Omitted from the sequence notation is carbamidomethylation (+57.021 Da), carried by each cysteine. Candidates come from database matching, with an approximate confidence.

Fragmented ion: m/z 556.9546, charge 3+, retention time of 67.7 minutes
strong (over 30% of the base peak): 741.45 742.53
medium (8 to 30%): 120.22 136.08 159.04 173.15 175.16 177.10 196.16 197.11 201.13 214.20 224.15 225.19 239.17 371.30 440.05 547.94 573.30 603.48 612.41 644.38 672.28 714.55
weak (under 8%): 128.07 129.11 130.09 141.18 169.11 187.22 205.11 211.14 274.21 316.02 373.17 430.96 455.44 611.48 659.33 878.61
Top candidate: QLGFEDTHPAWIVR
Chance of being right: 0.99
Modifications: none; Chemical formula: C77H113N21O21; Monoisotopic mass: 1667.8420 Da; Precursor mass error: -0.0 ppm; Intensity explained: 64%; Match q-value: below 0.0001; Stretches of unproven order: Q1-L2, G3-F4, D6-T7, W11-I12
Marked peaks:
120.22: immonium F
159.04: immonium W
175.16: y1
214.20: a2
224.15: b2-H2O
225.19: b2-NH3
274.21: y2
371.30: y6²⁺
440.05: y7²⁺
547.94: y9²⁺
573.30: y4
603.48: y10-H2O²⁺
612.41: y10²⁺
644.38: y5
672.28: b6-H2O
714.55: y12²⁺
741.45: y6
742.53: y6 isotope
878.61: y7

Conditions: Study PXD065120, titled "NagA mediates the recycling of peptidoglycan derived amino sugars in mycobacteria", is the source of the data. Sample from Mycolicibacterium smegmatis. The sample: material: whole cells; medium: Middlebrook 7H9; time: mid-exponential phase (OD600 0.8); genotype: wild type. Digestion: trypsin. Instrument = Orbitrap Fusion. Fragments were measured at unit resolution, so match them within 0.5 m/z.